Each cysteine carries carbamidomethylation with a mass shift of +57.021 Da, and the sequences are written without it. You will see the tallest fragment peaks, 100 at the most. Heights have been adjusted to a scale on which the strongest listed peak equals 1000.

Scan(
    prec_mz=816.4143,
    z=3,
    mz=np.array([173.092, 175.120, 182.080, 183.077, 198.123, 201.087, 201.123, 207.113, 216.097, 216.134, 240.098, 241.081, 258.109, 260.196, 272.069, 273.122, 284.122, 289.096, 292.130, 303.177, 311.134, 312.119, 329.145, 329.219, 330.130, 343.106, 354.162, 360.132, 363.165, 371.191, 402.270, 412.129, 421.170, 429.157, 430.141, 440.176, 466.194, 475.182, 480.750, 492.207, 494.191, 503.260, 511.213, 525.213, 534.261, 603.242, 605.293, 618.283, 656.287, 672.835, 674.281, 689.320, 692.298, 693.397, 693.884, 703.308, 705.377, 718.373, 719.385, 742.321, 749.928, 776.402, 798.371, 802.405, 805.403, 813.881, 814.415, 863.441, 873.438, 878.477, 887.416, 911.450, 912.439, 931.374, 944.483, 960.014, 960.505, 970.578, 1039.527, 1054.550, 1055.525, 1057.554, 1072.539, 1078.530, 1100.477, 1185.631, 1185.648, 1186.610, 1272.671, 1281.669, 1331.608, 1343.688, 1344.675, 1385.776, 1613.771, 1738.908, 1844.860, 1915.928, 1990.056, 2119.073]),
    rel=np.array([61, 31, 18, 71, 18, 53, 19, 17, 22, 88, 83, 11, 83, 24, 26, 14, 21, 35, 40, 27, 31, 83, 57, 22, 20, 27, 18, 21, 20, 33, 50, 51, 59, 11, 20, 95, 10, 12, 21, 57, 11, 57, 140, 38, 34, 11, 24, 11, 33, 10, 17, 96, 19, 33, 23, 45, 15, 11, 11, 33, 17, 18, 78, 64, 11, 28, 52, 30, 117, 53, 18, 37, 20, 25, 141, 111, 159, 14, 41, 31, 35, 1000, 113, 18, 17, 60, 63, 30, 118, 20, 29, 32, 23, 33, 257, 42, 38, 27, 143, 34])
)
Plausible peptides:
1) EAEQAYQEILSKPPSATSDAAIK	very high, 99%
PTMs: none
Molecular formula: C106H171N27O39
Theoretical neutral mass: 2446.2227 Da
Error: -0.7 ppm
Protein: PCI domain-containing protein (BJF96_g430, A0A2J8CGU5)
Species: Verticillium dahliae
Order not fixed by the main ion series: E1-A2, Q7-E8, T17-D19, I22-K23
Fragment ions: y_11 (1057.554), y_10 (960.505), y_19 (1990.056), b_5-18 (511.213), y_13 (1272.671), y_18^2 (960.014), b_4-18 (440.176), SK internal (216.134), b_3-18 (312.119), EQ internal (258.109), EQ-18 internal (240.098), b_2-18 (183.077), y_12 (1185.648), a_2 (173.092), YQE internal (421.170), AEQ internal (329.145), EQAY internal (492.207), y_17^2 (878.477), b_2 (201.087), y_4 (402.270), y_17-17 (1738.908), y_11-18 (1039.527), YQ internal (292.130), y_14 (1385.776), QEI internal (371.191), y_14^2 (693.397), AEQ-18 internal (311.134), y_9 (863.441), b_8-18 (931.374), y_2 (260.196), LSK internal (329.219), y_10^2 (480.750), b_3 (330.130), QAY internal (363.165), LS internal (201.123), b_6 (692.298), SK-18 internal (198.123), y_8 (776.402), y_15^2 (749.928), b_6-18 (674.281), y_7 (705.377)

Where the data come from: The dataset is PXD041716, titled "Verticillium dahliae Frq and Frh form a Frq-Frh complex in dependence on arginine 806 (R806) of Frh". The biological source of the sample is Verticillium dahliae JR2. Digest: trypsin. MS used: Q Exactive HF. Note that fragments of known charge are reported as if singly charged.